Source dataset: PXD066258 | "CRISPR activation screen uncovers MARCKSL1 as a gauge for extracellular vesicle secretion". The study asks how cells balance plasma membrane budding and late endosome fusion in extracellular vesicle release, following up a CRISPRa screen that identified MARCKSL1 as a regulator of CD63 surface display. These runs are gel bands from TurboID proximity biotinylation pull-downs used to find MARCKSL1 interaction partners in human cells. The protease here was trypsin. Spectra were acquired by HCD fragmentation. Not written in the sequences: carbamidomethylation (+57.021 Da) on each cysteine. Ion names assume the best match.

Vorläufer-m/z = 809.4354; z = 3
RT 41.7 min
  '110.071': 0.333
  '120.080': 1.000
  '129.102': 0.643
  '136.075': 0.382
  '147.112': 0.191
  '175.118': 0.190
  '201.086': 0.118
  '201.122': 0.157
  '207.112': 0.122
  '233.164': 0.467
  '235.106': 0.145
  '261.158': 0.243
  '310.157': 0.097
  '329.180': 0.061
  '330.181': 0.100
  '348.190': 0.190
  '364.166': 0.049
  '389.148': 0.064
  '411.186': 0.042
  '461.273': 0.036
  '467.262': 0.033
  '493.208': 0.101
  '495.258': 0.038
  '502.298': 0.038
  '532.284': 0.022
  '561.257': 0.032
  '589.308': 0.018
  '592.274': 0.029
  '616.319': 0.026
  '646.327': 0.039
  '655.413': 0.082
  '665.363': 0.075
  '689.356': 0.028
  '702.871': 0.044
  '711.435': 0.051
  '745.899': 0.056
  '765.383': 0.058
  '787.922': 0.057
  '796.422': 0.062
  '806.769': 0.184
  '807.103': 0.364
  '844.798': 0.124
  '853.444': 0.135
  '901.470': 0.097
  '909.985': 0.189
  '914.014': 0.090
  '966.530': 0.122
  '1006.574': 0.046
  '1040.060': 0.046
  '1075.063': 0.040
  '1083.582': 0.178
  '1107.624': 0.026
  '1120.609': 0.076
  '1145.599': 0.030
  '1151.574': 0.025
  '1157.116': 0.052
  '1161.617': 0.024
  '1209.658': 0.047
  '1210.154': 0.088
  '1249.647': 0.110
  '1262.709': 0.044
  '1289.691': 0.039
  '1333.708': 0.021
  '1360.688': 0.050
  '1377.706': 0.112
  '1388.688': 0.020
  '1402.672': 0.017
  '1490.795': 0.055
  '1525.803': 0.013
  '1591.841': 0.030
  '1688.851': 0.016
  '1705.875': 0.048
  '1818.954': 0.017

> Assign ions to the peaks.
120.08: imm. F, 129.10: y1-H2O, 136.08: imm. Y, 147.11: y1, 207.11: FS-CO internal, 233.16: a2, 235.11: FS internal, 261.16: b2, 329.18: LNT internal, 330.18: b3-H2O, 348.19: b3, 461.27: SFLL internal, 467.26: a4, 495.26: b4, 502.30: y4, 616.32: y10-H2O++, 665.36: y5, 689.36: y11++, 745.90: y12++, 796.42: y13++, 853.44: y14++, 901.47: y15-NH3++, 909.99: y15++, 966.53: y16++, 1040.06: y17++, 1075.06: y18-NH3++, 1083.58: y18++, 1120.61: y9, 1157.12: y19++, 1249.65: y10, 1360.69: y11-NH3, 1377.71: y11, 1490.80: y12, 1591.84: y13, 1688.85: y14-NH3, 1705.88: y14, 1818.95: y15

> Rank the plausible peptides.
IFSFLLNTLQENVNKYQQVK 99%

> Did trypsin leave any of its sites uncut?
Missed after K15; count 1.

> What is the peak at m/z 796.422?
m/z 796.422 is assigned as y13++, that is, the last 13 residues (TLQENVNKYQQVK), charge 2+.

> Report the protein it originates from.
Exportin-5 (XPO5, Q9HAV4), residues 189 to 208.